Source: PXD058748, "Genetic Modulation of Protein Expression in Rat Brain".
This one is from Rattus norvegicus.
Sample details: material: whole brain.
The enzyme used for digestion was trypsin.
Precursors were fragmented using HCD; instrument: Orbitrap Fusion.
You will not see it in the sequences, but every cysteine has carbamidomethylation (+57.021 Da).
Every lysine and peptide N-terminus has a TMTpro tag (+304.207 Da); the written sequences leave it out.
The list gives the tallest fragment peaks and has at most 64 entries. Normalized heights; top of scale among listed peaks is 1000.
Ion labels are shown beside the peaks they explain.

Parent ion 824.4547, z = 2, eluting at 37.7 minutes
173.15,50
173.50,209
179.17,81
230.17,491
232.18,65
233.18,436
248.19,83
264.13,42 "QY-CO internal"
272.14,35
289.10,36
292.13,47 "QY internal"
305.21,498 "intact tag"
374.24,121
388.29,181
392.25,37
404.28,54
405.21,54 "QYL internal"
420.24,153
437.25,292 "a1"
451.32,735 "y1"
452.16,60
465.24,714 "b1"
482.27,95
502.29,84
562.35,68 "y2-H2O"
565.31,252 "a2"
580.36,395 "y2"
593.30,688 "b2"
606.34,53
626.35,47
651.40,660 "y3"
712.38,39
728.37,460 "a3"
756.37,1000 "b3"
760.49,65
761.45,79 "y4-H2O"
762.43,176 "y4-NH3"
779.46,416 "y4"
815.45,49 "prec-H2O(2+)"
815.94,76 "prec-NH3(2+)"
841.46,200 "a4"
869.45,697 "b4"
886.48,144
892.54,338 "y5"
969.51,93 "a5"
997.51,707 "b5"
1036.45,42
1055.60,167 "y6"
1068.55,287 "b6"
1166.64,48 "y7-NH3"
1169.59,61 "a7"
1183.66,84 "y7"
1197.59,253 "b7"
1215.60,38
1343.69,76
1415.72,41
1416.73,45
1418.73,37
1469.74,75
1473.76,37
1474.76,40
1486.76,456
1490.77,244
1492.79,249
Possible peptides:
1. CQYLQAEK (prob. 0.99)
Precursor error: +0.1 ppm | Bond coverage: 7 of 7 | Species: Rattus norvegicus